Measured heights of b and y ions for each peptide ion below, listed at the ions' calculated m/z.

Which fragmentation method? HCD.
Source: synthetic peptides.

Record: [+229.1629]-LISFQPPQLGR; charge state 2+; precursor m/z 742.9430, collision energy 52
343.254|100 <b1>
543.370|54 <b3>
456.338|39 <b2>
175.119|37 <y1>
667.389|14 <y6>
232.140|13 <y2>
345.224|10 <y3>
690.439|9 <b4>
570.336|7 <y5>
818.497|5 <b5>
473.283|2 <y4>
1029.548|2 <y9>

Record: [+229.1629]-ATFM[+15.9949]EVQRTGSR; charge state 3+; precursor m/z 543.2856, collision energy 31
402.228|100 <y7++>
704.380|61 <y6>
175.119|42 <y1>
549.323|33 <b3>
825.401|29 <b5>
420.220|25 <y4>
727.369|19 <b11++>
696.359|17 <b4>
301.207|12 <b1>
319.172|12 <y3>
466.749|8 <y8++>
664.325|8 <y11++>
604.818|6 <b8++>
352.694|5 <y6++>
288.664|4 <y5++>
924.470|4 <b6>
655.342|3 <b9++>
262.151|2 <y2>

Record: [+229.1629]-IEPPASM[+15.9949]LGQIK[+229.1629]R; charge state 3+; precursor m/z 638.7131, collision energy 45
472.297|100 <b2>
343.254|54 <b1>
569.350|34 <b3>
175.119|32 <y1>
737.440|15 <b5>
830.541|14 <y5>
824.472|12 <b6>
943.625|8 <y6>
415.774|6 <y5++>
532.377|4 <y2>
387.263|3 <y4++>
645.461|3 <y3>
266.692|2 <y2++>
323.234|2 <y3++>
666.402|2 <b4>
773.519|2 <y4>
1177.693|2 <y8>
721.921|1 <y11++>
971.507|1 <b7>

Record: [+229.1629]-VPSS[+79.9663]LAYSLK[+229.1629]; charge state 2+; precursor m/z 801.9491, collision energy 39
329.239|100 <b1>
376.276|42 <y1>
576.392|30 <y3>
739.455|21 <y4>
489.360|18 <y2>
810.492|13 <y5>
923.576|6 <y6>
426.291|4 <b2>
513.323|4 <b3>

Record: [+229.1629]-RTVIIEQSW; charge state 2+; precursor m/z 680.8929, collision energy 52
586.387|100 <b3>
205.097|81 <y1>
699.471|77 <b4>
386.271|52 <b1>
487.319|38 <b2>
471.303|29 <b6++>
350.239|24 <b4++>
292.129|20 <y2>
941.598|18 <b6>
812.556|14 <b5>
406.781|13 <b5++>

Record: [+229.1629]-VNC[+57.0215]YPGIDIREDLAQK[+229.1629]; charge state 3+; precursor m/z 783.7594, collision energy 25
601.359|100 <y8++>
1148.561|39 <b8>
831.411|14 <b12++>
688.456|7 <y4>
766.376|7 <b4>
1011.020|7 <y15++>
329.239|4 <b1>
376.276|4 <y1>

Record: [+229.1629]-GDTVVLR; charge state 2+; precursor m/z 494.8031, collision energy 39
175.119|100 <y1>
602.335|86 <b4>
701.403|51 <b5>
503.266|48 <b3>
587.388|38 <y5>
402.219|33 <b2>
702.414|27 <y6>
814.487|12 <b6>
288.203|7 <y2>
287.192|5 <b1>
387.271|5 <y3>

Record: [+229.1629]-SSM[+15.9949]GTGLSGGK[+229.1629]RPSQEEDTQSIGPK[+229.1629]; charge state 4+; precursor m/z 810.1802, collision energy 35
530.350|100 <y3>
473.328|43 <y2>
730.466|27 <y5>
376.276|23 <y1>
643.434|19 <y4>
959.572|15 <y7>
237.168|14 <y2++>
760.383|13 <b18+++>
836.752|8 <b20+++>
865.762|8 <b21+++>
317.202|7 <b1>
758.081|5 <y17+++>
858.525|5 <y6>
404.234|4 <b2>
766.360|4 <b6>
843.794|4 <y20+++>
896.484|4 <y22+++>
903.457|4 <b22+++>
265.679|3 <y3++>
922.464|3 <b23+++>
1074.599|3 <y8>
1136.619|3 <y17++>
1140.071|3 <b18++>
1431.719|3 <b24++>
719.392|2 <b11++>
953.514|2 <b15++>
1203.642|2 <y9>
1254.624|2 <b20++>
1298.140|2 <b21++>
551.270|1 <b3>
679.026|1 <b16+++>
877.477|1 <y21+++>
879.444|1 <b7>
974.506|1 <y24+++>
1018.036|1 <b16++>
1023.498|1 <b9>
1080.519|1 <b10>

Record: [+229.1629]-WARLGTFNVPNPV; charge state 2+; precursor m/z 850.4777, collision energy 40
215.139|100 <y2>
588.330|78 <b8++>
1175.652|27 <b8>
743.412|13 <b11++>
637.864|10 <b9++>
416.250|8 <b1>
531.308|7 <b7++>
1485.816|7 <b11>
643.388|5 <b3>
1274.721|5 <b9>
329.182|4 <y3>
487.287|4 <b2>
686.390|4 <b10++>
1061.609|4 <b7>
426.235|3 <y4>
457.774|3 <b6++>
813.493|2 <b5>
914.541|2 <b6>

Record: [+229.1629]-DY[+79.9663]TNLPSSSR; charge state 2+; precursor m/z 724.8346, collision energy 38
533.268|100 <y5>
803.317|78 <b4>
916.401|59 <b5>
175.119|57 <y1>
345.197|52 <b1>
646.352|23 <y6>
349.183|18 <y3>
262.151|17 <y2>
588.227|15 <b2>
1104.472|14 <y9>
689.274|11 <b3>
760.395|11 <y7>
436.215|10 <y4>
861.442|10 <y8>
1274.550|8 <b9>
1013.454|2 <b6>
1100.486|2 <b7>

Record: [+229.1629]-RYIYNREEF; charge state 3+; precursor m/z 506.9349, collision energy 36
857.379|100 <y6>
694.315|64 <y5>
166.086|56 <y1>
193.639|44 <b1++>
470.266|43 <b5++>
970.463|23 <y7>
413.245|20 <b4++>
1133.526|20 <y8>
939.525|12 <b5>
386.271|11 <b1>
580.273|11 <y4>
275.171|9 <b2++>
331.713|9 <b3++>
548.317|6 <b6++>
549.335|6 <b2>
825.482|5 <b4>

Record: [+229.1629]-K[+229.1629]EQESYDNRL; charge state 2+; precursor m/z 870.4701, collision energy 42
402.246|100 <y3>
669.851|20 <b7++>
1338.694|17 <b7>
587.428|15 <b1>
767.368|13 <y6>
716.471|12 <b2>
530.806|10 <b5++>
973.572|9 <b4>
804.923|7 <b9++>
1024.469|6 <y8>
726.872|5 <b8++>
844.529|5 <b3>
288.203|4 <y2>
680.336|4 <y5>
1060.604|4 <b5>
1153.512|3 <y9>
612.337|2 <b6++>

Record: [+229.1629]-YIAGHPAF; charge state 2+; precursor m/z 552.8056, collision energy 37
634.376|100 <b4>
771.435|28 <b5>
577.355|26 <b3>
334.176|19 <y3>
386.221|18 <b5++>
393.234|18 <b1>
506.318|18 <b2>
237.123|8 <y2>
166.086|3 <y1>
434.748|3 <b6++>
470.266|3 <b7++>

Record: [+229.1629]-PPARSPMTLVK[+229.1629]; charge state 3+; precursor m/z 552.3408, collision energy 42
376.276|100 <y1>
475.344|60 <y2>
326.211|37 <b4++>
588.428|28 <y3>
689.476|25 <y4>
664.900|19 <y10++>
590.839|17 <b9++>
495.313|16 <b3>
917.569|16 <y6>
534.297|13 <b8++>
1004.601|12 <y7>
327.223|8 <b1>
640.373|8 <b10++>
820.516|8 <y5>
483.773|7 <b7++>
369.727|6 <b5++>
1180.671|4 <b9>
1279.739|3 <b10>